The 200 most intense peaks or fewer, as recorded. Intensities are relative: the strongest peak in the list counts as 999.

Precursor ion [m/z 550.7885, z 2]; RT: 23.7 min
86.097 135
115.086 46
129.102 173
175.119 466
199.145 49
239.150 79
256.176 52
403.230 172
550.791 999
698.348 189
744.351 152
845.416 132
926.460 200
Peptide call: VRTPEDLDR
ID confidence: firm, 99%
Other possibilities: none close
Elemental formula: C45H77N15O17
Calculated monoisotopic mass: 1099.5622 Da
Precursor mass error: +0.2 ppm
Share of listed intensity explained: 86%
Backbone bonds with an ion: 4 of 8
Stretches of unproven order: V1-R2, P4-D6, L7-D8
What each peak is: 86.097 is immonium L/I; 175.119 is y1; 239.150 is b2-NH3; 256.176 is b2; 403.230 is y3; 550.791 is prec^2; 698.348 is b6; 744.351 is y6; 926.460 is b8

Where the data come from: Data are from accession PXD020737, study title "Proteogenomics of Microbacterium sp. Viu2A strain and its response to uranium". The specimen is from Microbacterium sp. Experimental condition: strain: Viu2A. The proteins had been digested by trypsin. Measurements were performed with Q Exactive HF as the instrument.